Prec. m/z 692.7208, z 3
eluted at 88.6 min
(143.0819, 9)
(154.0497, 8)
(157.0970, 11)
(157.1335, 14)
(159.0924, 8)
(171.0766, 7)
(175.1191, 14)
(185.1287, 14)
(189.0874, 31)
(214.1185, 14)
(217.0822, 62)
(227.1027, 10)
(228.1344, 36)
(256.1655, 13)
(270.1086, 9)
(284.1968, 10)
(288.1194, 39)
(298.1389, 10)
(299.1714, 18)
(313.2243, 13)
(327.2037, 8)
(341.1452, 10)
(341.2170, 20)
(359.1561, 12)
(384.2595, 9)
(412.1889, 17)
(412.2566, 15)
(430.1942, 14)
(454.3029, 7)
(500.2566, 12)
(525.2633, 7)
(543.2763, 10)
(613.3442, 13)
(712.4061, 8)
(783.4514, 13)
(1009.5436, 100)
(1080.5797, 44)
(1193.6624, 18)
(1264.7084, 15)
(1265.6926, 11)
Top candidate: SEAAALLGVAIAPEAVITSHR - 0.99
Modified residues: none; Chemical formula: C91H154N26O29; Monoisotopic mass: 2075.1375 Da; Mass error: +1.5 ppm; Matched intensity: 84%; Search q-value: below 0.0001; Neutral mass: 2075.141 Da; Residues the ladder does not order: S1-E2, L7-V9, P13-E14, T18-H20
Ion assignments:
1009.54	y9
217.08	b2
1080.58	y10
288.12	b3
228.13	int(GVA)
189.09	a2
341.22	int(LGVA)
1193.66	y11
1264.71	y12
157.13	int(AL-CO)
214.12	int(AAA)
430.19	b5
185.13	int(AL)
175.12	y1
613.34	y5
783.45	y7
256.17	int(AAL)
359.16	b4
500.26	y4
157.10	int(GV)
341.15	b4-H2O
298.14	int(APE)
284.20	int(LLG)
227.10	int(PE)
543.28	b6
143.08	int(AA)
270.11	b3-H2O
712.41	y6
327.20	int(AAAL)
525.26	b6-H2O

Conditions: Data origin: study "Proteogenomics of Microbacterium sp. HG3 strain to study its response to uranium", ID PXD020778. The material is from Microbacterium sp. The peptides result from digestion with trypsin. Instrument: Q Exactive HF.